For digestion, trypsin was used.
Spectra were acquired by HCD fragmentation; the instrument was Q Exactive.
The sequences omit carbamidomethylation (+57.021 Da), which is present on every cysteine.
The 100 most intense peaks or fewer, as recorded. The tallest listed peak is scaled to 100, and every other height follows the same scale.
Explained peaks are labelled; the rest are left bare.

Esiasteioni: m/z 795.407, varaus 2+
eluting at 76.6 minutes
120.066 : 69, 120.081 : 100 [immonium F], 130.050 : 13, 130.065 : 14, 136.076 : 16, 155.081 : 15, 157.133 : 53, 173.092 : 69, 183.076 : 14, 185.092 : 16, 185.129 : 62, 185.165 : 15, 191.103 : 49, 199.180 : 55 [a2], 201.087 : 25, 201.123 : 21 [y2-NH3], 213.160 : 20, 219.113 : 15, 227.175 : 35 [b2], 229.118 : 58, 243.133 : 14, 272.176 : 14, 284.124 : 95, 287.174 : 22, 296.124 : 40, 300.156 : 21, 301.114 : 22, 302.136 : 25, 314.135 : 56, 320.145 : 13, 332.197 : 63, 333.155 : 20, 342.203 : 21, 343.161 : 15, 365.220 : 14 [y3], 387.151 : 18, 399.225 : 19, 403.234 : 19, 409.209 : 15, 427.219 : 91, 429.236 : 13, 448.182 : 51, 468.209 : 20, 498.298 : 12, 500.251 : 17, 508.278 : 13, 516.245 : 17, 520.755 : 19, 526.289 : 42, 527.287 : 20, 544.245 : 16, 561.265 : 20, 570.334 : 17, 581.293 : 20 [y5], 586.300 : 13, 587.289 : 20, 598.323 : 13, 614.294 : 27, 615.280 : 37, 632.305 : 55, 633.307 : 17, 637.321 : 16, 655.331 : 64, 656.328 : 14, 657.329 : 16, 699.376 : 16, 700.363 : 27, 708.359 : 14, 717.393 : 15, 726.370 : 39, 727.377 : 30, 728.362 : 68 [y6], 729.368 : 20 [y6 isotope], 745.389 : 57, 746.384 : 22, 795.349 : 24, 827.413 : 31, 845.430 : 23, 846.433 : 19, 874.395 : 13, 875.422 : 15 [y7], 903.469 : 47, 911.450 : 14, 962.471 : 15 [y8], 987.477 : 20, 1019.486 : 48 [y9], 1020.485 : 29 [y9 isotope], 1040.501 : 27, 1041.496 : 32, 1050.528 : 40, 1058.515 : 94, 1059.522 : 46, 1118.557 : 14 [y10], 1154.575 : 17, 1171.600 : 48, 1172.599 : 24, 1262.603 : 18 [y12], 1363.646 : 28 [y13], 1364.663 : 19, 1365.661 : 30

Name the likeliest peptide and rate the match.
1) ILTGSVGSFFSEFAK (confidence 0.90)

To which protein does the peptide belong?
Peroxidase 3 (PER3, O23044, Arabidopsis thaliana), residues 285 to 299 (shared; other genes: 2).

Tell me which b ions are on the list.
b2.

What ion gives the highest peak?
At m/z 120.081: immonium F, corresponding to the immonium ion of phenylalanine.

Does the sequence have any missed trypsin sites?
Zero.